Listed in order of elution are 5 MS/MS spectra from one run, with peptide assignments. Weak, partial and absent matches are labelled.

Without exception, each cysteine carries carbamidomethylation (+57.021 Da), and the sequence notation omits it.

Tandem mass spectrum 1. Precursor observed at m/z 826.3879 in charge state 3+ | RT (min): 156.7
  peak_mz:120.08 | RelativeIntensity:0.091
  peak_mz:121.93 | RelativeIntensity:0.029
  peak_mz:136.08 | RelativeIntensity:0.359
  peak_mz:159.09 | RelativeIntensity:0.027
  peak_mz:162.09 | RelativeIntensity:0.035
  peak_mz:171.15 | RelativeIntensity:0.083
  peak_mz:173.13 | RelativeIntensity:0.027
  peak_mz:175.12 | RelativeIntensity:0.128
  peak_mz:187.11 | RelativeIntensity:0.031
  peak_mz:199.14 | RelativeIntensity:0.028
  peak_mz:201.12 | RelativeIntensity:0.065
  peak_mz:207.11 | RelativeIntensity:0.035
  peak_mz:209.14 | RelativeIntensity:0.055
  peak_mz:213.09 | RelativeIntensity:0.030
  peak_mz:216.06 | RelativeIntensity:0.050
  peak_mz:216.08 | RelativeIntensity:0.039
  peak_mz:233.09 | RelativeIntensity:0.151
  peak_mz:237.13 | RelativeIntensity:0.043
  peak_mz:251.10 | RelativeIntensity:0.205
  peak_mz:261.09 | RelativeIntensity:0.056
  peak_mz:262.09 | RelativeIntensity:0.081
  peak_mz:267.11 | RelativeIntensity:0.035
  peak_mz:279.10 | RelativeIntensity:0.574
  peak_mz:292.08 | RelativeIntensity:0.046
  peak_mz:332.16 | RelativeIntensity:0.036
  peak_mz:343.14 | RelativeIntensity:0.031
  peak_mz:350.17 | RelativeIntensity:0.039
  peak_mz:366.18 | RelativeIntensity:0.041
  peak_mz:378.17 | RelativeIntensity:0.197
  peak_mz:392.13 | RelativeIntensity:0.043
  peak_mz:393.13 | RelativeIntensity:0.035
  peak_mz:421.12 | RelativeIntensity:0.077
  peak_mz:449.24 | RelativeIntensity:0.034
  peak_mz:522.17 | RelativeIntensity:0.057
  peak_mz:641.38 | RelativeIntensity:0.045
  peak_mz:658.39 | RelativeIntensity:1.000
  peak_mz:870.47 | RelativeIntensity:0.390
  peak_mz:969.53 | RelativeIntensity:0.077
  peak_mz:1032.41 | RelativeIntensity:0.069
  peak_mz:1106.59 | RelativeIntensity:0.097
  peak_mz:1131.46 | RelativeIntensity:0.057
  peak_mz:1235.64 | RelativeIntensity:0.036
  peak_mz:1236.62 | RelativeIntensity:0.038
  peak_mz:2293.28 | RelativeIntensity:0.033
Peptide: YDVVTCMEMLEHVPDPSSIVR
How sure: 0.90
Precursor mass error: -0.7 ppm
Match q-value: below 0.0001
Fragment assignments:
  peak_mz:120.08 | RelativeIntensity:0.091 | assignment:?
  peak_mz:121.93 | RelativeIntensity:0.029 | assignment:?
  peak_mz:136.08 | RelativeIntensity:0.359 | assignment:imm(Y)
  peak_mz:159.09 | RelativeIntensity:0.027 | assignment:?
  peak_mz:162.09 | RelativeIntensity:0.035 | assignment:?
  peak_mz:171.15 | RelativeIntensity:0.083 | assignment:internal VV-CO
  peak_mz:173.13 | RelativeIntensity:0.027 | assignment:internal VT-CO
  peak_mz:175.12 | RelativeIntensity:0.128 | assignment:y1
  peak_mz:187.11 | RelativeIntensity:0.031 | assignment:?
  peak_mz:199.14 | RelativeIntensity:0.028 | assignment:internal VV
  peak_mz:201.12 | RelativeIntensity:0.065 | assignment:internal VT
  peak_mz:207.11 | RelativeIntensity:0.035 | assignment:?
  peak_mz:209.14 | RelativeIntensity:0.055 | assignment:internal HV-CO
  peak_mz:213.09 | RelativeIntensity:0.030 | assignment:internal PD
  peak_mz:216.06 | RelativeIntensity:0.050 | assignment:?
  peak_mz:216.08 | RelativeIntensity:0.039 | assignment:?
  peak_mz:233.09 | RelativeIntensity:0.151 | assignment:?
  peak_mz:237.13 | RelativeIntensity:0.043 | assignment:internal HV
  peak_mz:251.10 | RelativeIntensity:0.205 | assignment:a2
  peak_mz:261.09 | RelativeIntensity:0.056 | assignment:b2-H2O
  peak_mz:262.09 | RelativeIntensity:0.081 | assignment:internal TC
  peak_mz:267.11 | RelativeIntensity:0.035 | assignment:internal EH
  peak_mz:279.10 | RelativeIntensity:0.574 | assignment:b2
  peak_mz:292.08 | RelativeIntensity:0.046 | assignment:internal CM
  peak_mz:332.16 | RelativeIntensity:0.036 | assignment:?
  peak_mz:343.14 | RelativeIntensity:0.031 | assignment:?
  peak_mz:350.17 | RelativeIntensity:0.039 | assignment:a3
  peak_mz:366.18 | RelativeIntensity:0.041 | assignment:?
  peak_mz:378.17 | RelativeIntensity:0.197 | assignment:b3
  peak_mz:392.13 | RelativeIntensity:0.043 | assignment:internal MEM
  peak_mz:393.13 | RelativeIntensity:0.035 | assignment:internal TCM
  peak_mz:421.12 | RelativeIntensity:0.077 | assignment:internal CME
  peak_mz:449.24 | RelativeIntensity:0.034 | assignment:?
  peak_mz:522.17 | RelativeIntensity:0.057 | assignment:internal TCME
  peak_mz:641.38 | RelativeIntensity:0.045 | assignment:?
  peak_mz:658.39 | RelativeIntensity:1.000 | assignment:y6
  peak_mz:870.47 | RelativeIntensity:0.390 | assignment:y8
  peak_mz:969.53 | RelativeIntensity:0.077 | assignment:y9
  peak_mz:1032.41 | RelativeIntensity:0.069 | assignment:?
  peak_mz:1106.59 | RelativeIntensity:0.097 | assignment:y10
  peak_mz:1131.46 | RelativeIntensity:0.057 | assignment:?
  peak_mz:1235.64 | RelativeIntensity:0.036 | assignment:y11
  peak_mz:1236.62 | RelativeIntensity:0.038 | assignment:?
  peak_mz:2293.28 | RelativeIntensity:0.033 | assignment:?

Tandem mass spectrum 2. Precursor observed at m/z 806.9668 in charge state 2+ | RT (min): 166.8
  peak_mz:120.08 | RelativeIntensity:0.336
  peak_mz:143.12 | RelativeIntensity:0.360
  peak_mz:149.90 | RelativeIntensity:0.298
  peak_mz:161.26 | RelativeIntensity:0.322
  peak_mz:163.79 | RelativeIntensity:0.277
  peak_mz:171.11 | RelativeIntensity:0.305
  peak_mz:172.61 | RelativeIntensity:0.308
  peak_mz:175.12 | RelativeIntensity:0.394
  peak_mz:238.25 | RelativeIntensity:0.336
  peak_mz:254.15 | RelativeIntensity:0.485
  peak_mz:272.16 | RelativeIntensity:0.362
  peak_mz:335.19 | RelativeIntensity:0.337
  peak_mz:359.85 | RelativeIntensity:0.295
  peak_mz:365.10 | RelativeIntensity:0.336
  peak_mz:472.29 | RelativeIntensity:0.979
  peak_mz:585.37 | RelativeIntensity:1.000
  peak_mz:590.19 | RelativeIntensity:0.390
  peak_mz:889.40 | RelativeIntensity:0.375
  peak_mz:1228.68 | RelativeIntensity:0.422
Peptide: GLTLSTLLNDLPISR
How sure: 0.90
Precursor mass error: -0.3 ppm
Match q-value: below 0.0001
Fragment assignments:
  peak_mz:120.08 | RelativeIntensity:0.336 | assignment:?
  peak_mz:143.12 | RelativeIntensity:0.360 | assignment:a2
  peak_mz:149.90 | RelativeIntensity:0.298 | assignment:?
  peak_mz:161.26 | RelativeIntensity:0.322 | assignment:?
  peak_mz:163.79 | RelativeIntensity:0.277 | assignment:?
  peak_mz:171.11 | RelativeIntensity:0.305 | assignment:b2
  peak_mz:172.61 | RelativeIntensity:0.308 | assignment:?
  peak_mz:175.12 | RelativeIntensity:0.394 | assignment:y1
  peak_mz:238.25 | RelativeIntensity:0.336 | assignment:?
  peak_mz:254.15 | RelativeIntensity:0.485 | assignment:b3-H2O
  peak_mz:272.16 | RelativeIntensity:0.362 | assignment:b3
  peak_mz:335.19 | RelativeIntensity:0.337 | assignment:?
  peak_mz:359.85 | RelativeIntensity:0.295 | assignment:?
  peak_mz:365.10 | RelativeIntensity:0.336 | assignment:?
  peak_mz:472.29 | RelativeIntensity:0.979 | assignment:b5
  peak_mz:585.37 | RelativeIntensity:1.000 | assignment:y5
  peak_mz:590.19 | RelativeIntensity:0.390 | assignment:?
  peak_mz:889.40 | RelativeIntensity:0.375 | assignment:?
  peak_mz:1228.68 | RelativeIntensity:0.422 | assignment:y11

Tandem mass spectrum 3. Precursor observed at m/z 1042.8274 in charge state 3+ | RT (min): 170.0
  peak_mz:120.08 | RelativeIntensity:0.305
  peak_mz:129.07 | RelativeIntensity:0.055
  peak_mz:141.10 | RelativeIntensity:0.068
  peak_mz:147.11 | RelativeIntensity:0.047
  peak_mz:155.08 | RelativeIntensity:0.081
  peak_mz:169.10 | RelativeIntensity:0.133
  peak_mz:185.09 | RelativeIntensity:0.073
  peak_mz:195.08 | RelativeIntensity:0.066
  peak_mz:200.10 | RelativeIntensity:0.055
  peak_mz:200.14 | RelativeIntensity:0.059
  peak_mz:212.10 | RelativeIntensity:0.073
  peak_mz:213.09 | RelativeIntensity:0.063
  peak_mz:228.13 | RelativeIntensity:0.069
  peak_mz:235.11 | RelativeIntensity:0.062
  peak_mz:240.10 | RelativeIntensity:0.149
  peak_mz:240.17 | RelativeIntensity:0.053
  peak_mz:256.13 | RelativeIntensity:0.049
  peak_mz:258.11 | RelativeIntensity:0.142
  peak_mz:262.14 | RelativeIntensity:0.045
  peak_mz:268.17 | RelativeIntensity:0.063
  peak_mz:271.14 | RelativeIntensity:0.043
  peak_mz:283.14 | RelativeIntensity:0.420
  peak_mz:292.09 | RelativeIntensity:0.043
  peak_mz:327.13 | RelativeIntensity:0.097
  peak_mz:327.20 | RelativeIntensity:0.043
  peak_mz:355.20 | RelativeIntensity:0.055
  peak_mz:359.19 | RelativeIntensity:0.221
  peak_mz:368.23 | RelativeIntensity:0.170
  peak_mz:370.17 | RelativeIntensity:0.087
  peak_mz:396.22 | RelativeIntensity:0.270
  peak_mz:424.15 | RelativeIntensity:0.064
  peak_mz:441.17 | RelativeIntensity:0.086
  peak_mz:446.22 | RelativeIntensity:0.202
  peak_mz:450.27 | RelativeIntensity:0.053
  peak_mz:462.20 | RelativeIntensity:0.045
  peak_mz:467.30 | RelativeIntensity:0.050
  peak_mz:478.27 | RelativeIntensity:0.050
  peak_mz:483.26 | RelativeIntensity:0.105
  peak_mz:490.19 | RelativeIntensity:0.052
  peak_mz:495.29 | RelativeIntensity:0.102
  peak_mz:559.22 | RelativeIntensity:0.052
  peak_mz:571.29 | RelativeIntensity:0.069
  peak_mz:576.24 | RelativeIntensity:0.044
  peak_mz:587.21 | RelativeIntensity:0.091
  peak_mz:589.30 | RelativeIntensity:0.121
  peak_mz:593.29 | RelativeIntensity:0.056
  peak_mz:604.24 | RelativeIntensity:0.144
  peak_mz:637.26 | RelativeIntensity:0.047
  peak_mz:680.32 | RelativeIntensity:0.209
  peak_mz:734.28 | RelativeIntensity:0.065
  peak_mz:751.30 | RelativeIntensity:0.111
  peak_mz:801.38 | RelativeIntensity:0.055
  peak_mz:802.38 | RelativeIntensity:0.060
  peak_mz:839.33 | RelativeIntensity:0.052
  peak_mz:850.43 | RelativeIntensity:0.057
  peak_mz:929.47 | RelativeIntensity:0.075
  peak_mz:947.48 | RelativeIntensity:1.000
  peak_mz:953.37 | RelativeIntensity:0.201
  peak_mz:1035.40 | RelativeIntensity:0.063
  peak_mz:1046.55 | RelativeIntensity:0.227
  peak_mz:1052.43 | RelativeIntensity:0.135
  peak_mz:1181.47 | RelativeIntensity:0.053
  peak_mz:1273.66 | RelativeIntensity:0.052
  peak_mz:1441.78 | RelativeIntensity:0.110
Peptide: NPDNYFSDVEQAAFSPANIVPGISFSPDK
How sure: 0.99
Precursor mass error: -0.5 ppm
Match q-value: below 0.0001
Fragment assignments:
  peak_mz:120.08 | RelativeIntensity:0.305 | assignment:imm(F)
  peak_mz:129.07 | RelativeIntensity:0.055 | assignment:?
  peak_mz:141.10 | RelativeIntensity:0.068 | assignment:internal PA-CO
  peak_mz:147.11 | RelativeIntensity:0.047 | assignment:y1
  peak_mz:155.08 | RelativeIntensity:0.081 | assignment:internal PG
  peak_mz:169.10 | RelativeIntensity:0.133 | assignment:internal PA
  peak_mz:185.09 | RelativeIntensity:0.073 | assignment:internal SP
  peak_mz:195.08 | RelativeIntensity:0.066 | assignment:b2-NH3
  peak_mz:200.10 | RelativeIntensity:0.055 | assignment:internal QA
  peak_mz:200.14 | RelativeIntensity:0.059 | assignment:internal NI-CO
  peak_mz:212.10 | RelativeIntensity:0.073 | assignment:b2
  peak_mz:213.09 | RelativeIntensity:0.063 | assignment:internal PD
  peak_mz:228.13 | RelativeIntensity:0.069 | assignment:internal NI
  peak_mz:235.11 | RelativeIntensity:0.062 | assignment:internal FS
  peak_mz:240.10 | RelativeIntensity:0.149 | assignment:internal EQ-H2O
  peak_mz:240.17 | RelativeIntensity:0.053 | assignment:?
  peak_mz:256.13 | RelativeIntensity:0.049 | assignment:internal SPA
  peak_mz:258.11 | RelativeIntensity:0.142 | assignment:internal EQ
  peak_mz:262.14 | RelativeIntensity:0.045 | assignment:y2
  peak_mz:268.17 | RelativeIntensity:0.063 | assignment:internal PGI
  peak_mz:271.14 | RelativeIntensity:0.043 | assignment:internal QAA
  peak_mz:283.14 | RelativeIntensity:0.420 | assignment:internal PAN
  peak_mz:292.09 | RelativeIntensity:0.043 | assignment:?
  peak_mz:327.13 | RelativeIntensity:0.097 | assignment:b3
  peak_mz:327.20 | RelativeIntensity:0.043 | assignment:internal NIV
  peak_mz:355.20 | RelativeIntensity:0.055 | assignment:internal PGIS
  peak_mz:359.19 | RelativeIntensity:0.221 | assignment:y3
  peak_mz:368.23 | RelativeIntensity:0.170 | assignment:?
  peak_mz:370.17 | RelativeIntensity:0.087 | assignment:internal SPAN
  peak_mz:396.22 | RelativeIntensity:0.270 | assignment:internal PANI
  peak_mz:424.15 | RelativeIntensity:0.064 | assignment:b4-NH3
  peak_mz:441.17 | RelativeIntensity:0.086 | assignment:b4
  peak_mz:446.22 | RelativeIntensity:0.202 | assignment:y4
  peak_mz:450.27 | RelativeIntensity:0.053 | assignment:?
  peak_mz:462.20 | RelativeIntensity:0.045 | assignment:?
  peak_mz:467.30 | RelativeIntensity:0.050 | assignment:?
  peak_mz:478.27 | RelativeIntensity:0.050 | assignment:?
  peak_mz:483.26 | RelativeIntensity:0.105 | assignment:?
  peak_mz:490.19 | RelativeIntensity:0.052 | assignment:internal PDNY
  peak_mz:495.29 | RelativeIntensity:0.102 | assignment:internal PANIV
  peak_mz:559.22 | RelativeIntensity:0.052 | assignment:?
  peak_mz:571.29 | RelativeIntensity:0.069 | assignment:?
  peak_mz:576.24 | RelativeIntensity:0.044 | assignment:a5
  peak_mz:587.21 | RelativeIntensity:0.091 | assignment:b5-NH3
  peak_mz:589.30 | RelativeIntensity:0.121 | assignment:internal PGISFS
  peak_mz:593.29 | RelativeIntensity:0.056 | assignment:y5
  peak_mz:604.24 | RelativeIntensity:0.144 | assignment:b5
  peak_mz:637.26 | RelativeIntensity:0.047 | assignment:internal PDNYF
  peak_mz:680.32 | RelativeIntensity:0.209 | assignment:y6
  peak_mz:734.28 | RelativeIntensity:0.065 | assignment:b6-NH3
  peak_mz:751.30 | RelativeIntensity:0.111 | assignment:b6
  peak_mz:801.38 | RelativeIntensity:0.055 | assignment:?
  peak_mz:802.38 | RelativeIntensity:0.060 | assignment:?
  peak_mz:839.33 | RelativeIntensity:0.052 | assignment:?
  peak_mz:850.43 | RelativeIntensity:0.057 | assignment:y8
  peak_mz:929.47 | RelativeIntensity:0.075 | assignment:y9-H2O
  peak_mz:947.48 | RelativeIntensity:1.000 | assignment:y9
  peak_mz:953.37 | RelativeIntensity:0.201 | assignment:b8
  peak_mz:1035.40 | RelativeIntensity:0.063 | assignment:b9-NH3
  peak_mz:1046.55 | RelativeIntensity:0.227 | assignment:y10
  peak_mz:1052.43 | RelativeIntensity:0.135 | assignment:b9
  peak_mz:1181.47 | RelativeIntensity:0.053 | assignment:b10
  peak_mz:1273.66 | RelativeIntensity:0.052 | assignment:y12
  peak_mz:1441.78 | RelativeIntensity:0.110 | assignment:y14

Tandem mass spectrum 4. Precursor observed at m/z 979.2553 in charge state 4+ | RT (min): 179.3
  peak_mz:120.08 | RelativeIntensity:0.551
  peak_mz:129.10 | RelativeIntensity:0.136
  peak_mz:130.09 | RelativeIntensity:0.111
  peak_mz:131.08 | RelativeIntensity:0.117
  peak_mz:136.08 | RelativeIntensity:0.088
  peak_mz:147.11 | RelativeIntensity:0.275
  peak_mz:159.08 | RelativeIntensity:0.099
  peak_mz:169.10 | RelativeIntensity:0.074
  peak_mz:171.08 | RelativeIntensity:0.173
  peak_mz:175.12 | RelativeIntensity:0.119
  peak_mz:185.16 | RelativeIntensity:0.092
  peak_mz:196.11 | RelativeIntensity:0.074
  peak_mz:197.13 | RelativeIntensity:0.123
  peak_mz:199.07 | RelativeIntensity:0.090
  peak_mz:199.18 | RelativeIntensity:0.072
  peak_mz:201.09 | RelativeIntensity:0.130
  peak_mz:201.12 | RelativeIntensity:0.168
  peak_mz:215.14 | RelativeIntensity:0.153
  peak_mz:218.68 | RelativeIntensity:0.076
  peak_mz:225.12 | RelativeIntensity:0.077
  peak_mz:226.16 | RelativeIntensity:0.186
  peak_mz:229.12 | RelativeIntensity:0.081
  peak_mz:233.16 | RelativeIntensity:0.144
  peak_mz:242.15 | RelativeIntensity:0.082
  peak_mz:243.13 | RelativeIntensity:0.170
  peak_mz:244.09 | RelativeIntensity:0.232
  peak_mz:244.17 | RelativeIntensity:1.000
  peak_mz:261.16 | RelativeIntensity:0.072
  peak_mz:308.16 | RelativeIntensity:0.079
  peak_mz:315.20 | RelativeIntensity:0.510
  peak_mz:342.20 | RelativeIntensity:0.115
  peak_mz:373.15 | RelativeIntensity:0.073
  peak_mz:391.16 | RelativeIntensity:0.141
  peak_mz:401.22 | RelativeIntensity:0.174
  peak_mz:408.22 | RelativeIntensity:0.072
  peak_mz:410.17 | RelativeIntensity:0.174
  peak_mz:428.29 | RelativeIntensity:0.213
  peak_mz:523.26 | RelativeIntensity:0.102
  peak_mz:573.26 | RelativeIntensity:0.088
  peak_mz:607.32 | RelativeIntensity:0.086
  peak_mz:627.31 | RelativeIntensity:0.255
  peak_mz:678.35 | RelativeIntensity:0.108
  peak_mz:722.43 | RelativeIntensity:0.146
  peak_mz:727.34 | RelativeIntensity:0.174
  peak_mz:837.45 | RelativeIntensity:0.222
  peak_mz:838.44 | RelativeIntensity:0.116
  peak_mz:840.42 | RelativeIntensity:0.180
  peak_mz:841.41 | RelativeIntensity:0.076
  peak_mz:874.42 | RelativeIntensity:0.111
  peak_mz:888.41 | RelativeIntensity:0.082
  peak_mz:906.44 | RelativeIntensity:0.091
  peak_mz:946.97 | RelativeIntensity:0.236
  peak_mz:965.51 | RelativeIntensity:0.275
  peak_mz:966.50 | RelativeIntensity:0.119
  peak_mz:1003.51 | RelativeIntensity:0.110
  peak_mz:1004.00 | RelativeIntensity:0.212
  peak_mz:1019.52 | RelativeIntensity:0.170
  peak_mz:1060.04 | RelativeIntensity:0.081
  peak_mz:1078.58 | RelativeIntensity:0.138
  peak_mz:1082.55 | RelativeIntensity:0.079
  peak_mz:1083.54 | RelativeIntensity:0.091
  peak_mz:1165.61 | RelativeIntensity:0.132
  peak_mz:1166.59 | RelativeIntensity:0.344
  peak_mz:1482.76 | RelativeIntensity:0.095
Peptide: EVLGAHANNLFPYHSLEIIELTSAESIQDFFLAPK
How sure: 0.99
Precursor mass error: -0.4 ppm
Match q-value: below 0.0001
Fragment assignments:
  peak_mz:120.08 | RelativeIntensity:0.551 | assignment:imm(F)
  peak_mz:129.10 | RelativeIntensity:0.136 | assignment:y1-H2O
  peak_mz:130.09 | RelativeIntensity:0.111 | assignment:y1-NH3
  peak_mz:131.08 | RelativeIntensity:0.117 | assignment:internal SA-CO
  peak_mz:136.08 | RelativeIntensity:0.088 | assignment:imm(Y)
  peak_mz:147.11 | RelativeIntensity:0.275 | assignment:y1
  peak_mz:159.08 | RelativeIntensity:0.099 | assignment:internal SA
  peak_mz:169.10 | RelativeIntensity:0.074 | assignment:internal AP
  peak_mz:171.08 | RelativeIntensity:0.173 | assignment:?
  peak_mz:175.12 | RelativeIntensity:0.119 | assignment:?
  peak_mz:185.16 | RelativeIntensity:0.092 | assignment:?
  peak_mz:196.11 | RelativeIntensity:0.074 | assignment:?
  peak_mz:197.13 | RelativeIntensity:0.123 | assignment:internal LT-H2O
  peak_mz:199.07 | RelativeIntensity:0.090 | assignment:?
  peak_mz:199.18 | RelativeIntensity:0.072 | assignment:?
  peak_mz:201.09 | RelativeIntensity:0.130 | assignment:internal AE
  peak_mz:201.12 | RelativeIntensity:0.168 | assignment:a2
  peak_mz:215.14 | RelativeIntensity:0.153 | assignment:internal LT
  peak_mz:218.68 | RelativeIntensity:0.076 | assignment:?
  peak_mz:225.12 | RelativeIntensity:0.077 | assignment:internal LE-H2O
  peak_mz:226.16 | RelativeIntensity:0.186 | assignment:y2-H2O
  peak_mz:229.12 | RelativeIntensity:0.081 | assignment:b2
  peak_mz:233.16 | RelativeIntensity:0.144 | assignment:internal LF-CO
  peak_mz:242.15 | RelativeIntensity:0.082 | assignment:internal IQ
  peak_mz:243.13 | RelativeIntensity:0.170 | assignment:internal LE
  peak_mz:244.09 | RelativeIntensity:0.232 | assignment:internal QD
  peak_mz:244.17 | RelativeIntensity:1.000 | assignment:y2
  peak_mz:261.16 | RelativeIntensity:0.072 | assignment:internal LF
  peak_mz:308.16 | RelativeIntensity:0.079 | assignment:?
  peak_mz:315.20 | RelativeIntensity:0.510 | assignment:y3
  peak_mz:342.20 | RelativeIntensity:0.115 | assignment:b3
  peak_mz:373.15 | RelativeIntensity:0.073 | assignment:?
  peak_mz:391.16 | RelativeIntensity:0.141 | assignment:internal QDF
  peak_mz:401.22 | RelativeIntensity:0.174 | assignment:?
  peak_mz:408.22 | RelativeIntensity:0.072 | assignment:?
  peak_mz:410.17 | RelativeIntensity:0.174 | assignment:internal DFF
  peak_mz:428.29 | RelativeIntensity:0.213 | assignment:y4
  peak_mz:523.26 | RelativeIntensity:0.102 | assignment:internal DFFL
  peak_mz:573.26 | RelativeIntensity:0.088 | assignment:?
  peak_mz:607.32 | RelativeIntensity:0.086 | assignment:b6
  peak_mz:627.31 | RelativeIntensity:0.255 | assignment:?
  peak_mz:678.35 | RelativeIntensity:0.108 | assignment:?
  peak_mz:722.43 | RelativeIntensity:0.146 | assignment:y6
  peak_mz:727.34 | RelativeIntensity:0.174 | assignment:internal PYHSLE
  peak_mz:837.45 | RelativeIntensity:0.222 | assignment:y7
  peak_mz:838.44 | RelativeIntensity:0.116 | assignment:?
  peak_mz:840.42 | RelativeIntensity:0.180 | assignment:?
  peak_mz:841.41 | RelativeIntensity:0.076 | assignment:?
  peak_mz:874.42 | RelativeIntensity:0.111 | assignment:?
  peak_mz:888.41 | RelativeIntensity:0.082 | assignment:?
  peak_mz:906.44 | RelativeIntensity:0.091 | assignment:b9
  peak_mz:946.97 | RelativeIntensity:0.236 | assignment:b17^2
  peak_mz:965.51 | RelativeIntensity:0.275 | assignment:y8
  peak_mz:966.50 | RelativeIntensity:0.119 | assignment:?
  peak_mz:1003.51 | RelativeIntensity:0.110 | assignment:b18^2
  peak_mz:1004.00 | RelativeIntensity:0.212 | assignment:b18^2 iso1
  peak_mz:1019.52 | RelativeIntensity:0.170 | assignment:b10
  peak_mz:1060.04 | RelativeIntensity:0.081 | assignment:b19^2
  peak_mz:1078.58 | RelativeIntensity:0.138 | assignment:y9
  peak_mz:1082.55 | RelativeIntensity:0.079 | assignment:?
  peak_mz:1083.54 | RelativeIntensity:0.091 | assignment:?
  peak_mz:1165.61 | RelativeIntensity:0.132 | assignment:?
  peak_mz:1166.59 | RelativeIntensity:0.344 | assignment:b11
  peak_mz:1482.76 | RelativeIntensity:0.095 | assignment:?

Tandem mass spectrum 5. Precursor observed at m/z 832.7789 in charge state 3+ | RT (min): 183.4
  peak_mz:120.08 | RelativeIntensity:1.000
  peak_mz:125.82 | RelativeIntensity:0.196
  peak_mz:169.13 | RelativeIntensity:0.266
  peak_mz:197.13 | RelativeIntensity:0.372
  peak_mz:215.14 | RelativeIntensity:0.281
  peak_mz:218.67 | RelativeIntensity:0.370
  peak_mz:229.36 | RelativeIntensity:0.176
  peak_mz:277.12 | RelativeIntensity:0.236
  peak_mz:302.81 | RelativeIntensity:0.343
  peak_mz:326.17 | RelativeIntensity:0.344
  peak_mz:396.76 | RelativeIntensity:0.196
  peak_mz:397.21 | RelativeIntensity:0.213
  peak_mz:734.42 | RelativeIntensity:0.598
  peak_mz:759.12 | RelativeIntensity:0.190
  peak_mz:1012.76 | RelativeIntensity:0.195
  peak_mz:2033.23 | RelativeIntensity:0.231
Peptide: LTAMVSAPVEALGFEFVGLEFIR
How sure: 0.60
Fragment assignments:
  peak_mz:120.08 | RelativeIntensity:1.000 | assignment:imm(F)
  peak_mz:125.82 | RelativeIntensity:0.196 | assignment:?
  peak_mz:169.13 | RelativeIntensity:0.266 | assignment:?
  peak_mz:197.13 | RelativeIntensity:0.372 | assignment:b2-H2O
  peak_mz:215.14 | RelativeIntensity:0.281 | assignment:b2
  peak_mz:218.67 | RelativeIntensity:0.370 | assignment:?
  peak_mz:229.36 | RelativeIntensity:0.176 | assignment:?
  peak_mz:277.12 | RelativeIntensity:0.236 | assignment:internal FE
  peak_mz:302.81 | RelativeIntensity:0.343 | assignment:?
  peak_mz:326.17 | RelativeIntensity:0.344 | assignment:internal PVE
  peak_mz:396.76 | RelativeIntensity:0.196 | assignment:?
  peak_mz:397.21 | RelativeIntensity:0.213 | assignment:internal APVE
  peak_mz:734.42 | RelativeIntensity:0.598 | assignment:y6
  peak_mz:759.12 | RelativeIntensity:0.190 | assignment:?
  peak_mz:1012.76 | RelativeIntensity:0.195 | assignment:?
  peak_mz:2033.23 | RelativeIntensity:0.231 | assignment:?

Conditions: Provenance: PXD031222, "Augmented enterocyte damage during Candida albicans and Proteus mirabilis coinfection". Species listed for the study: Candida albicans and Proteus mirabilis HI4320. Recorded for this sample: strain: HI4320; medium: KBM cell culture medium; treatment: none (unconditioned medium); time: 5 h. The digesting enzyme was trypsin. Measured on Q Exactive HF.